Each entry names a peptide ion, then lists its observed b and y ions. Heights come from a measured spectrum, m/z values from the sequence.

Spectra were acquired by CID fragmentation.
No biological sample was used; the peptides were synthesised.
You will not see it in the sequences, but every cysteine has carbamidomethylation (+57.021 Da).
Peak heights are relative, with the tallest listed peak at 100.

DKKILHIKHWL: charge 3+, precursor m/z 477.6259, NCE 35
#1 228.124 → 1 [y3^2]
#2 243.158 → 1 [b4^2]
#3 244.129 → 7 [b2]
#4 292.171 → 1 [y4^2]
#5 299.700 → 1 [b5^2]
#6 318.181 → 12 [y2]
#7 348.713 → 8 [y5^2]
#8 368.229 → 12 [b6^2]
#9 372.224 → 2 [b3]
#10 417.243 → 8 [y6^2]
#11 424.771 → 25 [b7^2]
#12 455.240 → 9 [y3]
#13 473.785 → 1 [y7^2]
#14 485.308 → 1 [b4]
#15 488.819 → 3 [b8^2]
#16 530.327 → 13 [y8^2]
#17 557.348 → 9 [b9^2]
#18 583.335 → 9 [y4]
#19 594.374 → 100 [y9^2]
#20 598.392 → 3 [b5]
#21 650.388 → 21 [b10^2]
#22 658.422 → 2 [y10^2]
#23 696.419 → 9 [y5]
#24 735.451 → 4 [b6]
#25 833.478 → 3 [y6]
#26 848.535 → 2 [b7]
#27 946.562 → 1 [y7]
#28 976.630 → 2 [b8]
#29 1059.646 → 1 [y8]
#30 1113.689 → 1 [b9]

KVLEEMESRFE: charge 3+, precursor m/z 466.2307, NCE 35
#1 148.060 → 16 [y1]
#2 171.131 → 1 [b3^2]
#3 226.119 → 1 [y3^2]
#4 228.171 → 6 [b2]
#5 269.635 → 8 [y4^2]
#6 295.129 → 17 [y2]
#7 300.174 → 7 [b5^2]
#8 334.156 → 21 [y5^2]
#9 341.255 → 16 [b3]
#10 365.694 → 14 [b6^2]
#11 399.676 → 26 [y6^2]
#12 430.215 → 58 [b7^2]
#13 451.230 → 34 [y3]
#14 470.297 → 7 [b4]
#15 473.731 → 2 [b8^2]
#16 528.719 → 9 [y8^2]
#17 538.262 → 94 [y4]
#18 551.782 → 27 [b9^2]
#19 585.261 → 14 [y9^2]
#20 599.340 → 100 [b5]
#21 625.316 → 72 [b10^2]
#22 634.795 → 7 [y10^2]
#23 667.305 → 70 [y5]
#24 730.380 → 33 [b6]
#25 798.345 → 4 [y6]
#26 859.423 → 4 [b7]
#27 927.388 → 1 [y7]

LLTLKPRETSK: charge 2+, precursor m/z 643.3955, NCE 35
#1 227.175 → 8 [b2]
#2 234.145 → 1 [y2]
#3 285.205 → 1 [b5^2]
#4 328.223 → 17 [b3]
#5 335.193 → 4 [y3]
#6 359.198 → 1 [y6^2]
#7 411.782 → 1 [b7^2]
#8 423.246 → 18 [y7^2]
#9 441.307 → 5 [b4]
#10 464.235 → 2 [y4]
#11 476.303 → 1 [b8^2]
#12 479.788 → 9 [y8^2]
#13 526.827 → 3 [b9^2]
#14 530.311 → 66 [y9^2]
#15 569.402 → 8 [b5]
#16 570.343 → 20 [b10^2]
#17 586.854 → 11 [y10^2]
#18 620.336 → 7 [y5]
#19 666.455 → 1 [b6]
#20 717.389 → 100 [y6]
#21 822.556 → 2 [b7]
#22 845.484 → 33 [y7]
#23 951.599 → 5 [b8]
#24 958.568 → 13 [y8]
#25 1052.646 → 2 [b9]
#26 1059.616 → 19 [y9]
#27 1139.678 → 4 [b10]
#28 1172.700 → 1 [y10]